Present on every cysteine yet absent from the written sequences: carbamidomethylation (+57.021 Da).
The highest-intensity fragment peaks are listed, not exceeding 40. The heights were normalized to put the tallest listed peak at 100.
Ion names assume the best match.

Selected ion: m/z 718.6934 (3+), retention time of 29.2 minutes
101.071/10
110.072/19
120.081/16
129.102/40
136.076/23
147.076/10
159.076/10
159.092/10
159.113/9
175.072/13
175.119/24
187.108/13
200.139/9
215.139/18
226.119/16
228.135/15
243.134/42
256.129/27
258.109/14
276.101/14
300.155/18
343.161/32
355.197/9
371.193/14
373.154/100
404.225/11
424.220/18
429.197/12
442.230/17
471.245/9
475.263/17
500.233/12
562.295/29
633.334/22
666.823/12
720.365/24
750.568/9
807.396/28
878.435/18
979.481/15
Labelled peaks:
m/z 101.071: imm Q
m/z 147.076: a2
m/z 175.072: b2
m/z 175.119: y1
m/z 256.129: b3-H2O
m/z 343.161: b4-H2O
m/z 404.225: y4
m/z 442.230: b5-H2O
m/z 475.263: y5
m/z 562.295: y6
m/z 633.334: y7
m/z 720.365: y8
m/z 807.396: y9
m/z 878.435: y10
m/z 979.481: y11
What it could be:
- SSVSVVQSSSNLTASSASASAAR [high, 90%]
PTMs: none
Matched intensity: 38%
Cleavages seen: 10 of 22
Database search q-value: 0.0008

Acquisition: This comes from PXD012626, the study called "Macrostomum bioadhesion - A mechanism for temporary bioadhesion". Sample from Macrostomum lignano. The study identifies the proteins behind temporary adhesion in the flatworm Macrostomum lignano. Adhesive footprints from intact and tail-amputated worms, deglycosylated tail tissue, and lectin PNA pull-downs with blocked-lectin controls were analysed by LC-MS/MS after digestion with different proteases. The sample: strain: DV1. Proteins were proteolysed with trypsin. The peptide ions were fragmented by HCD; the mass spectrometer was Q Exactive.